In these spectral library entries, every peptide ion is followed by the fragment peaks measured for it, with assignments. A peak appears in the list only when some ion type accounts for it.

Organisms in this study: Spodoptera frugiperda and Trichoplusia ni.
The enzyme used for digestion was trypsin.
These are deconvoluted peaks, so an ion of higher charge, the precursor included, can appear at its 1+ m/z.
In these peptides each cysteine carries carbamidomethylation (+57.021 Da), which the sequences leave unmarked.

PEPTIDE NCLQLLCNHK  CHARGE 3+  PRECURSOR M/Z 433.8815
110.072 30 H immonium
129.102 20 y1-H2O
130.086 15 y1-NH3
133.043 22 C(cam) immonium
147.113 26 y1
247.086 5 a2
266.161 18 y2-H2O
275.080 37 b2
284.171 24 y2
355.233 5 internal LQL
381.187 9 y3-NH3
388.165 17 b3
398.215 16 y3
402.181 7 internal CLQ
412.138 8 internal CNH
516.223 7 b4
525.224 4 internal LCNH
540.234 6 y4-H2O
541.220 27 y4-NH3
558.244 58 y4
611.300 3 b5-H2O
629.306 3 b5
654.302 8 y5-NH3
671.328 66 y5
784.412 39 y6
895.446 100 y7-NH3
912.472 6 y7
1025.555 3 y8
Match confidence: confident, 99%

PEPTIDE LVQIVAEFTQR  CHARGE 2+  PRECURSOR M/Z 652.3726
112.087 5 R-NH3 immonium
120.081 24 F immonium
158.092 10 y1-NH3
175.119 84 y1
185.165 82 a2
213.160 43 b2
324.190 12 b3-NH3
341.218 79 b3
387.199 6 y3-NH3
404.225 11 y3
454.303 9 b4
551.294 36 y4
662.324 7 y5-H2O
680.336 29 y5
751.372 81 y6
850.441 100 y7
963.525 56 y8
1073.574 22 y9-H2O
1074.558 11 y9-NH3
1091.584 32 y9
1173.619 6 y10-NH3
Match confidence: confident, 99%

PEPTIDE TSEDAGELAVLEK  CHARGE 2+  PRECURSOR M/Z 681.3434
129.066 7 internal AG
129.102 34 y1-H2O
130.087 22 y1-NH3
147.113 51 y1
159.077 8 internal DA-CO
161.092 100 a2
171.077 71 b2-H2O
171.113 7 internal AV
185.129 8 internal LA
185.165 10 internal VL-CO
187.071 25 internal DA
189.087 94 b2
199.072 25 internal SE-H2O
213.160 9 internal VL
215.139 9 internal EL-CO
217.082 31 internal SE
227.066 15 internal ED-H2O
243.134 13 internal EL
244.093 14 internal DAG
245.077 17 internal ED
258.109 14 internal AGE
258.145 32 y2-H2O
276.156 32 y2
284.197 17 internal LAV
300.119 32 b3-H2O
300.155 21 internal GEL
314.099 8 internal SED-H2O
332.109 32 internal SED
371.192 28 internal AGEL
373.137 17 internal EDAG
389.240 73 y3
413.238 12 internal ELAV
415.144 9 b4-H2O
433.157 14 b4
488.308 42 y4
559.345 40 y5
672.430 38 y6
801.474 14 y7
858.493 69 y8
929.531 36 y9
1026.541 4 y10-H2O
1044.557 41 y10
1155.592 5 y11-H2O
1173.603 16 y11
Match confidence: confident, 99%